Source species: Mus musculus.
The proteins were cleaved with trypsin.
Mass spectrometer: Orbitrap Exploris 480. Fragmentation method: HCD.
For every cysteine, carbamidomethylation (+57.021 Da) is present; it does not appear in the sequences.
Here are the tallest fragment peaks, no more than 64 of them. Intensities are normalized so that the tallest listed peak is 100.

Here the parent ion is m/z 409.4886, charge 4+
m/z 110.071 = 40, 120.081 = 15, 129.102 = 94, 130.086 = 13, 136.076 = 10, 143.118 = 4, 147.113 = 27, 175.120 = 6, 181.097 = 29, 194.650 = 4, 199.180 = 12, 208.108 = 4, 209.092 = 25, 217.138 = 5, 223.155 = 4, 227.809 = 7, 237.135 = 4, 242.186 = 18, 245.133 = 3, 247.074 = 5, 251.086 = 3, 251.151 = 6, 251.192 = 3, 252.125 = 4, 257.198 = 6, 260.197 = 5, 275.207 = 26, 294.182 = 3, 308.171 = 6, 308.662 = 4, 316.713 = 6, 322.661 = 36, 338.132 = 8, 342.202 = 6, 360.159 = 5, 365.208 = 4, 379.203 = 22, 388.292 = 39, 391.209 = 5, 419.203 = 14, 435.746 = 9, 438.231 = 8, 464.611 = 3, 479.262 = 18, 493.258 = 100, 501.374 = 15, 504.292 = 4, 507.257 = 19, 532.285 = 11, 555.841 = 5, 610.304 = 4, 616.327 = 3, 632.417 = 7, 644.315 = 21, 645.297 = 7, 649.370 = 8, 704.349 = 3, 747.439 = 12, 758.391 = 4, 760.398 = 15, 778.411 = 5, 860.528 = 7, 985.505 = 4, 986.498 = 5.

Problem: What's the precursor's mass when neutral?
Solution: Mass (neutral) 1633.925 Da, computed as (m/z − 1.00728) × 4.

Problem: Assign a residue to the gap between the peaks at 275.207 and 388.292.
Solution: Peak-to-peak difference 113.085; matches leucine or isoleucine (L/I), residue mass 113.084.

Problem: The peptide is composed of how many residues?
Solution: It has 14 residues.

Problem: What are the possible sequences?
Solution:
* QPEAVHLLDMILKK (prob. 0.99)

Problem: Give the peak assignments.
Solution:
ion	m/z
imm(H)	110.071
y1-H2O	129.102
y1-NH3	130.086
y1	147.113
y3²⁺	194.650
b2-H2O	208.108
b2-NH3	209.092
MI-CO internal	217.138
HL-CO internal	223.155
VH internal	237.135
LK internal	242.186
MI internal	245.133
DM internal	247.074
HL internal	251.151
y4²⁺	251.192
y2-H2O	257.198
y2	275.207
AVH internal	308.171
y5²⁺	316.713
b6-H2O²⁺	322.661
b3-NH3	338.132
LLD internal	342.202
LDM internal	360.159
b7-H2O²⁺	379.203
y3	388.292
b8-H2O²⁺	435.746
HLLD internal	479.262
b9-H2O²⁺	493.258
y4	501.374
b5-H2O	507.257
y9²⁺	555.841
y5	632.417
b6-H2O	644.315
b6-NH3	645.297
y6	747.439
b7-NH3	758.391
y7	860.528
b9-H2O	985.505
b9-NH3	986.498

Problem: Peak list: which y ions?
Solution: y1, y2, y3, y4, y5, y6, y7 and y9.

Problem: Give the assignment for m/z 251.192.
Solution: m/z 251.192 = y4²⁺; the last 4 residues (ILKK), charge 2+.